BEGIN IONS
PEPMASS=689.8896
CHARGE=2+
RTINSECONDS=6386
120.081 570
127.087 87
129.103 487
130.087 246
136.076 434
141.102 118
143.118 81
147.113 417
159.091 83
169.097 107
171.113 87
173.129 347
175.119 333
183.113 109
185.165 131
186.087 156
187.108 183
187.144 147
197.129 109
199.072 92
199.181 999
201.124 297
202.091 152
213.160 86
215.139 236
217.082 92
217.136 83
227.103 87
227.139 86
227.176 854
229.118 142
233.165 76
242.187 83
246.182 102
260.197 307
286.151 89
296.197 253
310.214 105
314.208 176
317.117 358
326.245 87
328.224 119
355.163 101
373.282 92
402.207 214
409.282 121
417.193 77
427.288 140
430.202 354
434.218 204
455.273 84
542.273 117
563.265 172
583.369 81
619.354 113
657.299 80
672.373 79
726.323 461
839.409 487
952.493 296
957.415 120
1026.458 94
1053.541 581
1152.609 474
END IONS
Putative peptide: ILVTLLYEMQR
Reliability: 99%
Modifications: none
Molecular formula: C63H107N15O17S
Cleavages seen: 8 of 10
Measured neutral mass: 1377.765 Da
Fragment annotation: 136.08 [Y immonium], 173.13 [internal-VT-CO], 175.12 [y1], 183.11 [internal-VT-H2O], 185.17 [internal-LV-CO], 187.14 [internal-TL-CO], 197.13 [internal-TL-H2O], 199.18 [a2], 201.12 [internal-VT], 213.16 [internal-LV], 215.14 [internal-TL], 227.18 [b2], 286.15 [y2-NH3], 296.20 [internal-LVT-H2O], 310.21 [internal-TLL-H2O], 314.21 [internal-LVT], 326.25 [b3], 328.22 [internal-TLL], 409.28 [b4-H2O], 417.19 [y3-NH3], 427.29 [b4], 434.22 [y3], 563.27 [y4], 726.32 [y5], 839.41 [y6], 952.49 [y7], 1053.54 [y8], 1152.61 [y9]

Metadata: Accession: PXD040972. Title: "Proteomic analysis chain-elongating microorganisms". Recorded for this sample: organism: Clostridium kluyveri-dominated enrichment culture; material: cell pellet; medium: mineral medium. Digestion was done with trypsin. Which instrument and fragmentation? Q Exactive and HCD.